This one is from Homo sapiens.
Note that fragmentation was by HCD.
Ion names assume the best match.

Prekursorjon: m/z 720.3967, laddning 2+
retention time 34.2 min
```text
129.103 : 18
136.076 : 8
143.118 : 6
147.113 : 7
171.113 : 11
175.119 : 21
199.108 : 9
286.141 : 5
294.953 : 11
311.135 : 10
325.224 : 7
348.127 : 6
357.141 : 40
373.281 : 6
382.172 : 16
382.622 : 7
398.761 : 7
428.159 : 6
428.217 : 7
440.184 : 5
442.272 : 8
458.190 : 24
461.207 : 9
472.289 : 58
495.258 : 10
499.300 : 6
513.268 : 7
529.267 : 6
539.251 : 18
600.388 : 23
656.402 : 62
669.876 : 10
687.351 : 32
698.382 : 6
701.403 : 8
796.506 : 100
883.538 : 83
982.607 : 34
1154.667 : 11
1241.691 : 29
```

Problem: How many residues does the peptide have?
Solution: It has 14 residues.

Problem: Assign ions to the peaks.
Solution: 175.119 = y1 +R | 472.289 = y4 +PLS | 600.388 = y5 +K | 796.506 = y7 +PV | 398.761 = y7^2 | 883.538 = y8 +S | 442.272 = y8^2 | 982.607 = y9 +V | 1154.667 = y11 +GD | 1241.691 = y12 +S | 669.876 = y13^2 +P | 199.108 = b2 +TP | 286.141 = b3 +S | 458.190 = b5 +GD | 440.184 = b5-18 | 539.251 = b6-18 | 171.113 = a2 | 325.224 = int PVK | 357.141 = int PSGD

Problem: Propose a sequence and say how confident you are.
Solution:
#1 TPSGDVSPVKPLSR: 0.99

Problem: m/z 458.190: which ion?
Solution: m/z 458.190 is labelled b5, which refers to the first 5 residues (TPSGD), charge 1+.

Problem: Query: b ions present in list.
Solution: b2, b3 and b5.

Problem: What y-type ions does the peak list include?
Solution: y1, y4, y5, y7, y8, y9, y11, y12 and y13.